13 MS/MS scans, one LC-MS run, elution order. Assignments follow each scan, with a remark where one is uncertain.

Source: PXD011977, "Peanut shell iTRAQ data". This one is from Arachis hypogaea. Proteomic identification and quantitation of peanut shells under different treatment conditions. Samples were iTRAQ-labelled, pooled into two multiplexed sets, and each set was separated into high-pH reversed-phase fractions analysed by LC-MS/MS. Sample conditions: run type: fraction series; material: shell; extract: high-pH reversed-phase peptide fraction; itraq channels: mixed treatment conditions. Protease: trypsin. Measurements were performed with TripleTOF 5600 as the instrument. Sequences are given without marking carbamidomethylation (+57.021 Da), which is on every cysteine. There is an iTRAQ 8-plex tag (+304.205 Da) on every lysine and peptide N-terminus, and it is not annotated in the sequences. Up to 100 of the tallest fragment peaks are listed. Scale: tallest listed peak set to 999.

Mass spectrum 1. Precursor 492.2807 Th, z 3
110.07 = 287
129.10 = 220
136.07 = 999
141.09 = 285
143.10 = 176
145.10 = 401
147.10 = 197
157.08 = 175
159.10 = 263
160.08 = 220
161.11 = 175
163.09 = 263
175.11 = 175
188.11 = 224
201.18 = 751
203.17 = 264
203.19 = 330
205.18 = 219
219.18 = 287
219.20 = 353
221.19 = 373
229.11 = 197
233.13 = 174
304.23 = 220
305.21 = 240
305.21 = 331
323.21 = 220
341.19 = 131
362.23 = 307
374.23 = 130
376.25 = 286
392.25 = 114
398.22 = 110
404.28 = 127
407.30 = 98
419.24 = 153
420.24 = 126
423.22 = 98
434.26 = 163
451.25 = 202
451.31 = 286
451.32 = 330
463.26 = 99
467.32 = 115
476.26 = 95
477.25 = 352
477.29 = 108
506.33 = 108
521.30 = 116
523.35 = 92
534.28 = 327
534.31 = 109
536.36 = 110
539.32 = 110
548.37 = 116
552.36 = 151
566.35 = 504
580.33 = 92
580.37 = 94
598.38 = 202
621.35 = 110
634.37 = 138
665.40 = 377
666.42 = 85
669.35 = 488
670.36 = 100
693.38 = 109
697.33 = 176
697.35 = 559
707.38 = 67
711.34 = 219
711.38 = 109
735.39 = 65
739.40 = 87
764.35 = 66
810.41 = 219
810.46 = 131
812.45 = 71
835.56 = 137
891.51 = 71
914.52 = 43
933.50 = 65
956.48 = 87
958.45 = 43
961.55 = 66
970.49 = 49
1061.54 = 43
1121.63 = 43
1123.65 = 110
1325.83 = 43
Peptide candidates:
#1 GDGYLVDK, 0.80
#2 another sequence or form, 0.20
Peak annotations: 697.35 -> b4 | 566.35 -> y2 | 669.35 -> a4 | 665.40 -> y3 | 451.32 -> y1 | 534.28 -> b3 | 362.23 -> b1 | 810.41 -> b5

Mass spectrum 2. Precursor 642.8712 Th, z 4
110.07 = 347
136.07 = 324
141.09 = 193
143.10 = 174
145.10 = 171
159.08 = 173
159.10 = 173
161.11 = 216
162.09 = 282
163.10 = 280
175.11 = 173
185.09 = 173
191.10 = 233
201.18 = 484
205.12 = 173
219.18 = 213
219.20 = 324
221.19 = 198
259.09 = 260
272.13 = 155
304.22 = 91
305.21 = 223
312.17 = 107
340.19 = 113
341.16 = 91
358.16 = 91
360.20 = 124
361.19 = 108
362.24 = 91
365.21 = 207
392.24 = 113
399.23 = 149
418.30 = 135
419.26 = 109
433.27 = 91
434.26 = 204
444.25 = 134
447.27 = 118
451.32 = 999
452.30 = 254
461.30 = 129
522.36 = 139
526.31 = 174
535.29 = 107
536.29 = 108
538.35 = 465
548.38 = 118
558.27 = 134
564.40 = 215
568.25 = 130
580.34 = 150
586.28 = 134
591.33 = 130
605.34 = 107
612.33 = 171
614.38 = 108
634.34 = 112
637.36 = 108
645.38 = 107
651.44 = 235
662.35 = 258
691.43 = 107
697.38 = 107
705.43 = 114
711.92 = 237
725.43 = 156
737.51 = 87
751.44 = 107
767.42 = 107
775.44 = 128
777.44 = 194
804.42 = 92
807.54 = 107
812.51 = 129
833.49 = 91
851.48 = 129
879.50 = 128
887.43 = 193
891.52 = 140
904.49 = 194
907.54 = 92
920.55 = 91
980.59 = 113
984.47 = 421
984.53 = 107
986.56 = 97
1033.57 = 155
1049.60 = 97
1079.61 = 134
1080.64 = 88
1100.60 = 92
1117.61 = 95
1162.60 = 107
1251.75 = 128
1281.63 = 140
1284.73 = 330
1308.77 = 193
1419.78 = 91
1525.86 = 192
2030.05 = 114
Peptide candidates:
#1 KAQDLSGNMWQHLK, 0.85
#2 another sequence or form, 0.15
Peak annotations: 451.32 -> y1 | 110.07 -> imm H | 1284.73 -> prec++ | 711.92 -> b8++ | 305.21 -> cleaved tag | 564.40 -> y2 | 777.44 -> b9++ | 1308.77 -> b7 | 526.31 -> b4++ | 812.51 -> y4-NH3 | 1251.75 -> b6 | 737.51 -> b1

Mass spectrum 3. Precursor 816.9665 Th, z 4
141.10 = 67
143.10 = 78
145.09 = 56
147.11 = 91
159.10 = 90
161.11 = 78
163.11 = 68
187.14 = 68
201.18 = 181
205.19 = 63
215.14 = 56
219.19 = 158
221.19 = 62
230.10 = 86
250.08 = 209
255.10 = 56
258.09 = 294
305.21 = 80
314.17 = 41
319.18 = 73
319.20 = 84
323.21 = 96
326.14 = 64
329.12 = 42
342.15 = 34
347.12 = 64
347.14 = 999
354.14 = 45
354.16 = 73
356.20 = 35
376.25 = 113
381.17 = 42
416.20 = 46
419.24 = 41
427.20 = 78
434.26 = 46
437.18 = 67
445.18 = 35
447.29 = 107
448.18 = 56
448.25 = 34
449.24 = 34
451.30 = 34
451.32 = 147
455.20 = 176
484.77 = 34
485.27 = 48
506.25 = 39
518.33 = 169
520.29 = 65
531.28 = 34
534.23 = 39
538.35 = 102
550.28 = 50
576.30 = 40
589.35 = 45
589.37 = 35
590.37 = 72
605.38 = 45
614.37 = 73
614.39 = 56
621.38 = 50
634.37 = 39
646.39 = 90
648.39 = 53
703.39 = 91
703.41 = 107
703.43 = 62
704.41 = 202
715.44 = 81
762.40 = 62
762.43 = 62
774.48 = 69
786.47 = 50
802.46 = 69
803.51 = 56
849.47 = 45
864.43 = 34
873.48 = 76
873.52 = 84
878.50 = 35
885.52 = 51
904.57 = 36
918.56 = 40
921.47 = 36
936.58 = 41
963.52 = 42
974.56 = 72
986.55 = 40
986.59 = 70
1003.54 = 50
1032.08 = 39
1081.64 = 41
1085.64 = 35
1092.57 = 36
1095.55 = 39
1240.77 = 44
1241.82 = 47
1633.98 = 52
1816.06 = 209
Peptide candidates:
#1 AAVARAALACHILFMVFWIGHSSK, 0.65
#2 another sequence or form, 0.35
Peak annotations: 451.32 -> y1 | 376.25 -> b1 | 447.29 -> b2 | 538.35 -> y2 | 305.21 -> cleaved tag | 762.43 -> y4 | 885.52 -> b14++ | 1003.54 -> y14++ | 878.50 -> y12++

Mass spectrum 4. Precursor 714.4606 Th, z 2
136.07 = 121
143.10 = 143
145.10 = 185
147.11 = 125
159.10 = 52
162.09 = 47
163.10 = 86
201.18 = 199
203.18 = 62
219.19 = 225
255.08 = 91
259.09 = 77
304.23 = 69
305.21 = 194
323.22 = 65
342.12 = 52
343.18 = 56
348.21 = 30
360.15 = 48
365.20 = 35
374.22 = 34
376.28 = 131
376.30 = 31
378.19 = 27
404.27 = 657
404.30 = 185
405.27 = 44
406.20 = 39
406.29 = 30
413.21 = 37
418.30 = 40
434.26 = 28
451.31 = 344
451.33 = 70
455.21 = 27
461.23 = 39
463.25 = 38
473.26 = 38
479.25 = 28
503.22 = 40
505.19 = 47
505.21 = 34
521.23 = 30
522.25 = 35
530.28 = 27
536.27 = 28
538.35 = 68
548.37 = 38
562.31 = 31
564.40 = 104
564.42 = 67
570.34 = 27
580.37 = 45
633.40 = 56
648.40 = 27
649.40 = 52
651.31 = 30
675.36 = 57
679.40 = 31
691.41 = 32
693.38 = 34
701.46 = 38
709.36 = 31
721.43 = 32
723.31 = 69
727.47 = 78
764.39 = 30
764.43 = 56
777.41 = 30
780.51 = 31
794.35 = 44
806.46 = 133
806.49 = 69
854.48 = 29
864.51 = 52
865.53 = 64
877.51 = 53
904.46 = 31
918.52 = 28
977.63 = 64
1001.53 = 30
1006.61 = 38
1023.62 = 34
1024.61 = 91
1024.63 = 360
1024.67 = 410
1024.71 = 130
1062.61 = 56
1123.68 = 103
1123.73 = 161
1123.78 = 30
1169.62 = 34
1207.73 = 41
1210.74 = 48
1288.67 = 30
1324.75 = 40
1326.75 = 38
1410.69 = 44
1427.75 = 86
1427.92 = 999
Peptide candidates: not identified

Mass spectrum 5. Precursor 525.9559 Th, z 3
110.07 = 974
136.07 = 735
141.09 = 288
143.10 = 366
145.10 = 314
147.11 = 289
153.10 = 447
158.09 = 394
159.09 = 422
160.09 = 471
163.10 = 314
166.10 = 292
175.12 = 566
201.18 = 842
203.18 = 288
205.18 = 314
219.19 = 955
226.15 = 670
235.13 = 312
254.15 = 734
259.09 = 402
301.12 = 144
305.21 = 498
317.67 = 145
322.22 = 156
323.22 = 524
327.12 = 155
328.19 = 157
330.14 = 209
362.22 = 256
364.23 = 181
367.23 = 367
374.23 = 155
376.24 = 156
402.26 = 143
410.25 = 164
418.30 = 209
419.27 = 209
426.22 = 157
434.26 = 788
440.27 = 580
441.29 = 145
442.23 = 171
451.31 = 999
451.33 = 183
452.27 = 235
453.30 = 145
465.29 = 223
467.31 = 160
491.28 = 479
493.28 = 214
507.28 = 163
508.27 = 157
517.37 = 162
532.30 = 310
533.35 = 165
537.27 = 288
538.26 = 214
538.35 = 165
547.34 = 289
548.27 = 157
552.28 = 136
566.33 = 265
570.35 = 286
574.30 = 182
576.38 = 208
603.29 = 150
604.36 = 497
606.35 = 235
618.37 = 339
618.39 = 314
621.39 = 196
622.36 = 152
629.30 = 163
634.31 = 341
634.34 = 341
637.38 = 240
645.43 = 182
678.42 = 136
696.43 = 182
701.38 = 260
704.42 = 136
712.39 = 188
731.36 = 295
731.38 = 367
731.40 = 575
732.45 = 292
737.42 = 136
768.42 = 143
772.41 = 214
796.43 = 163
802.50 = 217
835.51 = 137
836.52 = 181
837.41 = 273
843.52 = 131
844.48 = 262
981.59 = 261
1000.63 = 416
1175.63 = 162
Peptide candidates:
#1 EGLQLPPGFASR, 0.75
#2 another sequence or form, 0.25
Peak annotations: 434.26 -> b1 | 175.12 -> y1 | 604.36 -> b3 | 491.28 -> b2 | 158.09 -> y1-NH3 | 731.38 -> y7 | 634.34 -> y6 | 537.27 -> y5 | 844.48 -> y8 | 317.67 -> y6++

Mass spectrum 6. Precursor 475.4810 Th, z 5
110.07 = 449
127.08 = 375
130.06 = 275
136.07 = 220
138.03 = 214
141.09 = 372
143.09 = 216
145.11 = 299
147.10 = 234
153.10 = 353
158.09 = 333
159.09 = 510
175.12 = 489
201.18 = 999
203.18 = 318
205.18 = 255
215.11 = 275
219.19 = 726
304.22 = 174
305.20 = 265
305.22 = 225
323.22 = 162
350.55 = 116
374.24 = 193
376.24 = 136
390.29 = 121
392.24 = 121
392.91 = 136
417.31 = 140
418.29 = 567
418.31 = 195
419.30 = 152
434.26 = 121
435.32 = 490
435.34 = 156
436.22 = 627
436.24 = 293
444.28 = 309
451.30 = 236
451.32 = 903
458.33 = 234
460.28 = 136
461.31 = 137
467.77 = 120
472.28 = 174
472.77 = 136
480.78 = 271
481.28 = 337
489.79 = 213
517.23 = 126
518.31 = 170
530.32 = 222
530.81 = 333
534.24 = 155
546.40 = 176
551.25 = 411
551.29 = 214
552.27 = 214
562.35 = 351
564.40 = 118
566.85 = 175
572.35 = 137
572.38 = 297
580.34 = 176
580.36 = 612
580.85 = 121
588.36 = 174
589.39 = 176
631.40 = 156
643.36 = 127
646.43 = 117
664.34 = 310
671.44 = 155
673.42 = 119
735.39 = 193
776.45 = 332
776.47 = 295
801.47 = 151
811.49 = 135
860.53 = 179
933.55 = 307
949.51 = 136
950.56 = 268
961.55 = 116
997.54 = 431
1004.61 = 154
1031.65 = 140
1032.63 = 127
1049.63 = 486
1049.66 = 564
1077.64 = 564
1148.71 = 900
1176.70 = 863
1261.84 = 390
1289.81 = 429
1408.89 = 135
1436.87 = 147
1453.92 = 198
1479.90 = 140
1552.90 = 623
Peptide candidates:
#1 RRPYTVVLFDEIEK, 0.85
#2 another sequence or form, 0.15
Peak annotations: 451.32 -> y1 | 1148.71 -> a7 | 1176.70 -> b7 | 580.36 -> y2 | 1077.64 -> b6 | 1289.81 -> b8 | 562.35 -> y2-H2O | 481.28 -> b5-NH3++ | 530.81 -> b6-NH3++ | 776.45 -> b10++ | 480.78 -> b5-H2O++ | 530.32 -> b6-H2O++ | 489.79 -> b5++ | 580.34 -> b7-NH3++ | 1436.87 -> b9 | 461.31 -> b1 | 392.91 -> b7+++ | 961.55 -> b5-NH3

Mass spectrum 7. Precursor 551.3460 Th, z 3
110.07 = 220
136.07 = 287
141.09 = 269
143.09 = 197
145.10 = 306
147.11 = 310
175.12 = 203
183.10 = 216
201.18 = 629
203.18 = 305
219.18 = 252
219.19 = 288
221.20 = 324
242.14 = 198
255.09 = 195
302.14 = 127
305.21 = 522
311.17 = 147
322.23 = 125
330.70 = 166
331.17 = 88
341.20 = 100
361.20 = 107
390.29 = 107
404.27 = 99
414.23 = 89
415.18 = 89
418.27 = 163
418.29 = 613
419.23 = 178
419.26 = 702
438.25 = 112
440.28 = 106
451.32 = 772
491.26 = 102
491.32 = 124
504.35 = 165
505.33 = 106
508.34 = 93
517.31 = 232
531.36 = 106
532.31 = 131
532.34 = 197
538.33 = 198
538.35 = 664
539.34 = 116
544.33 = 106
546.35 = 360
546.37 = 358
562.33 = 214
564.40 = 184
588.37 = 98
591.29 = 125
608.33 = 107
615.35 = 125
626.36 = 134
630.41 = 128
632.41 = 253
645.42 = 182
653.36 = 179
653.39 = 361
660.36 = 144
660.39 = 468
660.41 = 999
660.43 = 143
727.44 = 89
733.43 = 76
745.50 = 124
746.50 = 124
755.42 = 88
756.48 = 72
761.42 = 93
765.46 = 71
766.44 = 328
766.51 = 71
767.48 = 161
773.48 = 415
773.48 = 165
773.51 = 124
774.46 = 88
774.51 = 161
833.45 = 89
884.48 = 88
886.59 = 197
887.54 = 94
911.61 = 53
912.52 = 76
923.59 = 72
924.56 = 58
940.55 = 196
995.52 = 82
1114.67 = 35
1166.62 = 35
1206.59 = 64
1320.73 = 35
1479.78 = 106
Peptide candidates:
#1 LQNLLLDSK, 0.90
Peak annotations: 451.32 -> y1 | 538.35 -> y2 | 418.29 -> b1 | 660.39 -> b3 | 653.39 -> y3 | 546.35 -> b2 | 632.41 -> a3 | 773.48 -> b4 | 440.28 -> y5++ | 1114.67 -> b7

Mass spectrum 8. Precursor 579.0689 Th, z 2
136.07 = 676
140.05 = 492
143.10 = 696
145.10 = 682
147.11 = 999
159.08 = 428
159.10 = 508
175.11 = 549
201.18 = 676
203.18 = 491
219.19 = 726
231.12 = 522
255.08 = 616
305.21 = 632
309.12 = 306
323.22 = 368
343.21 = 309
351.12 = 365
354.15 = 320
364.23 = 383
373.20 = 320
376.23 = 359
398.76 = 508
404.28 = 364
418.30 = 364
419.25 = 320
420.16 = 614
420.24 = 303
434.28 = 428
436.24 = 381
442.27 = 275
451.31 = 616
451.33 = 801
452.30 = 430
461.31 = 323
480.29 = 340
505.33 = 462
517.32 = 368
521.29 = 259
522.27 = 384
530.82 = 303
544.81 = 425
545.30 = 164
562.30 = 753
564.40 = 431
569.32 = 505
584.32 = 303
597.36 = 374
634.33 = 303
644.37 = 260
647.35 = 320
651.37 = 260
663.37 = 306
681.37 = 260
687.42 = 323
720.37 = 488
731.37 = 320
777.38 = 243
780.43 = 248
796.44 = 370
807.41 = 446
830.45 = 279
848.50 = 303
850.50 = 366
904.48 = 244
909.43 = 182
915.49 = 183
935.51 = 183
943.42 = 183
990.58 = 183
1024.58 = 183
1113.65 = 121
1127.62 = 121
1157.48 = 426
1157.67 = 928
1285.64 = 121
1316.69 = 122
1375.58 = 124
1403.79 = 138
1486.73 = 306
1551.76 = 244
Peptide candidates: not identified

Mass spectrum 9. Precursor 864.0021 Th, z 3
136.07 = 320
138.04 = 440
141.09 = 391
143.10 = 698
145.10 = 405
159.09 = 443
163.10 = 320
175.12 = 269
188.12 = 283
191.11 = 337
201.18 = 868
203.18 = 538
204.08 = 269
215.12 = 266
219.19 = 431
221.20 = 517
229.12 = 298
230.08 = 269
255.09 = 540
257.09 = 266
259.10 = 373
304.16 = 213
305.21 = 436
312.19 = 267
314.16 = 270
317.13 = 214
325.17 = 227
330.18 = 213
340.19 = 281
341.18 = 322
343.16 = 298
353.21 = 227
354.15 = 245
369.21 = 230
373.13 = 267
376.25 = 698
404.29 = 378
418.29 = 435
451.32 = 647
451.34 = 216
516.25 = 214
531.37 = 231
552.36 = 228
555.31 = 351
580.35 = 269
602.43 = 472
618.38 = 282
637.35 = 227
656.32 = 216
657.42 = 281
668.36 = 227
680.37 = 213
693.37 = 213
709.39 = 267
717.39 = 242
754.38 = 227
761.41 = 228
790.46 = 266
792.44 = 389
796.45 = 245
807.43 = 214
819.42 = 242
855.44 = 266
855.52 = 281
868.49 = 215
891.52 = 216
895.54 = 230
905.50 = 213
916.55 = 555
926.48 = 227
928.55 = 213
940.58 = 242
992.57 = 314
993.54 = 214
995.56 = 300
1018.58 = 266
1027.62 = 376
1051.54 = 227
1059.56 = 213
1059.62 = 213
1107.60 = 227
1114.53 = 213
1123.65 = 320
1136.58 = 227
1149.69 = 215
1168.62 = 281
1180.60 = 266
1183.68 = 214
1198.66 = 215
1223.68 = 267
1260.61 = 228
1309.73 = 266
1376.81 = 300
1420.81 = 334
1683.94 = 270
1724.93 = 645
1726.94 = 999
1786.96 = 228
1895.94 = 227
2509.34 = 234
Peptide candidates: not identified

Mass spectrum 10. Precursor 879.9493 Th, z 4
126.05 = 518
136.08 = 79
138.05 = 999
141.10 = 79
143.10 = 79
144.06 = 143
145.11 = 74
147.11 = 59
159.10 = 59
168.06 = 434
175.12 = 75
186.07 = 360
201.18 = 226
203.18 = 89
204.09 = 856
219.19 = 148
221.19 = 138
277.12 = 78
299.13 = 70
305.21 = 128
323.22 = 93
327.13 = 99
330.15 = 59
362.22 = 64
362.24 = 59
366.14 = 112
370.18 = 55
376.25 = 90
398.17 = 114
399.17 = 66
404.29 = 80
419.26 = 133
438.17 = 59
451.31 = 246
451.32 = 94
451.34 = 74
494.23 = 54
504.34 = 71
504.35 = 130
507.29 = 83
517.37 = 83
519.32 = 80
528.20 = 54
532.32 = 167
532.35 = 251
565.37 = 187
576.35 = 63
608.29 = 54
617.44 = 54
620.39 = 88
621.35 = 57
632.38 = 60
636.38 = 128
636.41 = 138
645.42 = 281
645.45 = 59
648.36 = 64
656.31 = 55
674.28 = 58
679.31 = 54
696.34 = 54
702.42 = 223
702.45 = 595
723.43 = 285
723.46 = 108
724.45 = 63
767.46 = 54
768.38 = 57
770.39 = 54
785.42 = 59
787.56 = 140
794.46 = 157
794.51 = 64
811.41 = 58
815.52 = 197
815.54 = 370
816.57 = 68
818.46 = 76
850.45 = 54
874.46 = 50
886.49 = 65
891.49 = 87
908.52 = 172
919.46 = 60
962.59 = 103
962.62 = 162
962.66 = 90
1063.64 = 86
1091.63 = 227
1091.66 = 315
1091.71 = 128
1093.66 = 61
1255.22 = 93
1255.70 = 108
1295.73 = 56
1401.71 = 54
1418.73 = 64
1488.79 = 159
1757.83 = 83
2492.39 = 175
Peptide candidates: no peptide assigned

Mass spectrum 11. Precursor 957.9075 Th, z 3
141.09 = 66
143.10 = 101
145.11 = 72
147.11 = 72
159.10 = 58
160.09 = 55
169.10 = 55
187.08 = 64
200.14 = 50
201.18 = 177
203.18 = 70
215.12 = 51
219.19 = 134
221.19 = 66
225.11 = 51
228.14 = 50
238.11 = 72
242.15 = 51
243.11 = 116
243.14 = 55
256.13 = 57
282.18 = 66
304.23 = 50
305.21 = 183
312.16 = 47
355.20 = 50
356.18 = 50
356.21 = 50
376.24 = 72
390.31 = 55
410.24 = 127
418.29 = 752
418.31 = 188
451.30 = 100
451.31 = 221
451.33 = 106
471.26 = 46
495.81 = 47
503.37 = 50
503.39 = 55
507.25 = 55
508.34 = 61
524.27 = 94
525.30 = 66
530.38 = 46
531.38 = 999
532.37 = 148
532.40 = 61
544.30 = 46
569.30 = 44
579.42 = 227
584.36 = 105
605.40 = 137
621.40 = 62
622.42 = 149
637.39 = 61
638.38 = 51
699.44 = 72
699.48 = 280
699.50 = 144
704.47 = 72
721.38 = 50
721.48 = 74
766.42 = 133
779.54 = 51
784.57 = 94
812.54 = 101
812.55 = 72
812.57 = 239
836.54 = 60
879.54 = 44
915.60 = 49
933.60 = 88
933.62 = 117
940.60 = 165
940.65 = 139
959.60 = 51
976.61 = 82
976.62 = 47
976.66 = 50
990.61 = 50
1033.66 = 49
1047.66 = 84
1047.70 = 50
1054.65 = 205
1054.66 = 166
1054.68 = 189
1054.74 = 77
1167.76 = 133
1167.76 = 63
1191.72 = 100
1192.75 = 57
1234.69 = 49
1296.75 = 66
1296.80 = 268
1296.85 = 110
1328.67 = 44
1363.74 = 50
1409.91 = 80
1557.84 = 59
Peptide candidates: not identified

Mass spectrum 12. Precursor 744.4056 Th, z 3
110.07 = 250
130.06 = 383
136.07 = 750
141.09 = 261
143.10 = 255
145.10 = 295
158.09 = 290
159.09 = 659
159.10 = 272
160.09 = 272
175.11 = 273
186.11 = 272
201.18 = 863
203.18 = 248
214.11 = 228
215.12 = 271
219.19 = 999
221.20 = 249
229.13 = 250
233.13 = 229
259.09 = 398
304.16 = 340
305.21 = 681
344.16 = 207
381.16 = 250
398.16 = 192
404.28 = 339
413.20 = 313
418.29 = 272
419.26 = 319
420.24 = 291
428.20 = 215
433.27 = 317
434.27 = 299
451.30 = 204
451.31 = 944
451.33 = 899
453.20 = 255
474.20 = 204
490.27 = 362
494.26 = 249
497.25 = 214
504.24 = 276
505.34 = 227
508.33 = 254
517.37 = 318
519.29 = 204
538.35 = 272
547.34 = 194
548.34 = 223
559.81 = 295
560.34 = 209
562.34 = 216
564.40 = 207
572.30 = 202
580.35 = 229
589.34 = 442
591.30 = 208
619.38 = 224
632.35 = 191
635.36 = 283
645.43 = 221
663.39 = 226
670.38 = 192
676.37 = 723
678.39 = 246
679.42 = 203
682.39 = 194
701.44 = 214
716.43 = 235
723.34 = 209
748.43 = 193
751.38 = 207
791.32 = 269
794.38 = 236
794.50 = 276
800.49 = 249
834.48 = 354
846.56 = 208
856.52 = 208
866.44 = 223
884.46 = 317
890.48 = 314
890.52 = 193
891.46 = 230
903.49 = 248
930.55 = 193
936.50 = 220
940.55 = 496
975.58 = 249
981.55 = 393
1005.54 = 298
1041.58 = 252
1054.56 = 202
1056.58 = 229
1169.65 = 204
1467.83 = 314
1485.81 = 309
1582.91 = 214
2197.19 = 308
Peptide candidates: no confident match

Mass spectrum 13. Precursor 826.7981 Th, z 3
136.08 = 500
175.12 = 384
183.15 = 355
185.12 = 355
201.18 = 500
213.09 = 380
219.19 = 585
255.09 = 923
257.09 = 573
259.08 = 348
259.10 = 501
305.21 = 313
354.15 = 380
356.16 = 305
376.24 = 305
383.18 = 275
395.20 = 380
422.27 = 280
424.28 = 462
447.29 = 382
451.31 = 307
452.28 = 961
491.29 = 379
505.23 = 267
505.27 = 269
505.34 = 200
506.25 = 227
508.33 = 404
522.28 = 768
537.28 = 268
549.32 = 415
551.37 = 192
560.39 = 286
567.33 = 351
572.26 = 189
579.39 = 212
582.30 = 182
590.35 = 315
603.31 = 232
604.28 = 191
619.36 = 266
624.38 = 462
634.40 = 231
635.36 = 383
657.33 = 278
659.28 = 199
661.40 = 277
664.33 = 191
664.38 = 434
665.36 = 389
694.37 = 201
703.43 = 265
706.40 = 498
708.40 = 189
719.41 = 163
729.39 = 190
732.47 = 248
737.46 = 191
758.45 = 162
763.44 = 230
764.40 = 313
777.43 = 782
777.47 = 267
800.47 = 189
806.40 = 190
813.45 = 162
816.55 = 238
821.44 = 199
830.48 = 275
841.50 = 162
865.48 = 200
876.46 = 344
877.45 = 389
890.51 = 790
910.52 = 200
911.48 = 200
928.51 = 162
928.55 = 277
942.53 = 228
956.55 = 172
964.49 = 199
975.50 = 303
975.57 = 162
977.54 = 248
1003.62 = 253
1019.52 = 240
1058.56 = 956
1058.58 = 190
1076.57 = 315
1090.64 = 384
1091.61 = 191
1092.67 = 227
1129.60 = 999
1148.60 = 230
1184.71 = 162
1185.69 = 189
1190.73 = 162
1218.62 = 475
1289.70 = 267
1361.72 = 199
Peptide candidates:
#1 FPDPDVTAAAVSILAAIPSYR, 0.90
Peak annotations: 1129.60 -> b8-H2O | 452.28 -> b1 | 1058.56 -> b7-H2O | 890.51 -> y8 | 777.43 -> y7 | 522.28 -> y4 | 136.08 -> imm Y | 1218.62 -> b9 | 424.28 -> a1 | 175.12 -> y1 | 1090.64 -> y10 | 635.36 -> y5 | 1076.57 -> b7 | 305.21 -> cleaved tag | 975.50 -> b6 | 505.23 -> y4-NH3